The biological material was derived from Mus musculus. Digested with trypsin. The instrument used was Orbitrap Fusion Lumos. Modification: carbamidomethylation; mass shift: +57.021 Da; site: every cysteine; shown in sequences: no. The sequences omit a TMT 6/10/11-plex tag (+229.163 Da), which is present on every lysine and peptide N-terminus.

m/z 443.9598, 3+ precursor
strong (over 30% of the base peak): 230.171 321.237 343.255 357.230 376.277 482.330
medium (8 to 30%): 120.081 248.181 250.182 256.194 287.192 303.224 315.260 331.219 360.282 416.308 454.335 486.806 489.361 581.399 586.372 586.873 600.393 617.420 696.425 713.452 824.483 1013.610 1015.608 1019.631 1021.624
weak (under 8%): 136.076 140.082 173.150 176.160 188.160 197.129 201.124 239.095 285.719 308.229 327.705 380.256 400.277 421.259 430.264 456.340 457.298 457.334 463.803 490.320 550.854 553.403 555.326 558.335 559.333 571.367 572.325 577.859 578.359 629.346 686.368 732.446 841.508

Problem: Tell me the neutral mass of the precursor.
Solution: The calculation (m/z − 1.00728) × 3 returns 1328.858 Da.

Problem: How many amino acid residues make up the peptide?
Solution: Peptide length = 7 residues.

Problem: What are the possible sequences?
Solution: LRVDQLK
Conf.: almost certain

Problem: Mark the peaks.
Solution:
cleaved tag	230.171
b4++	357.230
y1	376.277
b2-NH3	482.330
b1	343.255
b4-NH3	696.425
b2++	250.182
y2	489.361
y3-NH3	600.393
a1	315.260
y3	617.420
b4	713.452
b3-NH3	581.399
b5-NH3	824.483
b5++	421.259
y4	732.446
b5	841.508

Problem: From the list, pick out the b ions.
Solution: b1, b2, b4 and b5.

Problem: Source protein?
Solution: Golgi SNAP receptor complex member 2 (Gosr2, O35166), residues 68 to 74.